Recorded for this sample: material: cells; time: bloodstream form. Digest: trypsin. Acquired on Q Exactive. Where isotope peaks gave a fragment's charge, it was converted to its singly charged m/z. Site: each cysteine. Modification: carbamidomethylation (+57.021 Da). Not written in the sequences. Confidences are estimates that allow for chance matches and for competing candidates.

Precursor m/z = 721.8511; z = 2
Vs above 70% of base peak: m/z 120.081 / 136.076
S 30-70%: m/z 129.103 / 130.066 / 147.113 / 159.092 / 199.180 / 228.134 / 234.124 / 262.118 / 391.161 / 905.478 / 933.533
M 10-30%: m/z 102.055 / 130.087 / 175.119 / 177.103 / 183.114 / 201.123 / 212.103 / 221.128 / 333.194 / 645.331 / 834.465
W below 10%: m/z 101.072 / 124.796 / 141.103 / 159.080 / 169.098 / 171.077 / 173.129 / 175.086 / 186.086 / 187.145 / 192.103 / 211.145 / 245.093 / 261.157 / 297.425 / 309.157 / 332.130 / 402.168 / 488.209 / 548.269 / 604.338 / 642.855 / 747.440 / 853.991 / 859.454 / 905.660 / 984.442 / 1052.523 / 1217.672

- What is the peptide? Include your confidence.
  NFEFPFISAENK (prob. 99%)

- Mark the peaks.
  102.055 = E immonium, 120.081 = F immonium, 129.103 = y1-H2O, 130.087 = y1-NH3, 147.113 = y1, 234.124 = a2, 245.093 = b2-NH3, 261.157 = y2, 262.118 = b2, 391.161 = b3, 548.269 = y5, 905.478 = y8, 1052.523 = y9

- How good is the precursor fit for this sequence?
  Calculation gives m/z 721.8512, hence an error of -0.1 ppm.

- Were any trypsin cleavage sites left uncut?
  None were missed.